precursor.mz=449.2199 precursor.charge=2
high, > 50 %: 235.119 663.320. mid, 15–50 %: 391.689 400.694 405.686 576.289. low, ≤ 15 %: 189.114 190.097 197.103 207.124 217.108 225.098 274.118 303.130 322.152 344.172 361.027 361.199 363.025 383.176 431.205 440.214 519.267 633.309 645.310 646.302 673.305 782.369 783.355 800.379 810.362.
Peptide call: PHSGASWR [firm, 99%]
Modifications: none
Elemental formula: C39H56N14O11
Calculated mass: 896.4253 Da
Protein's organism: Chaetomium thermophilum
Precursor neutral mass: 896.425 Da
Peptide ends: one end was not made by the enzyme
Assigned peaks:
361.20  y2
519.27  y4
576.29  y5
663.32  y6
800.38  y7
400.69  y7 2+
235.12  b2
322.15  b3
344.17  y2-NH3
431.21  y3-NH3
645.31  y6-H2O
782.37  y7-H2O
783.36  y7-NH3
391.69  y7-H2O 2+
217.11  b2-H2O
207.12  a2
440.21  prec-H2O 2+
197.10  internal HS-CO
225.10  internal HS
274.12  internal SW
303.13  internal SGAS

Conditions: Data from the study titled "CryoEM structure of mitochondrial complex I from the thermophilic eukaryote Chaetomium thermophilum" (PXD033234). The sample was prepared from Thermochaetoides thermophila. The sample: material: purified mitochondrial complex I. Enzymatic digestion was performed using trypsin. Spectra were recorded on Orbitrap Fusion Lumos using HCD fragmentation.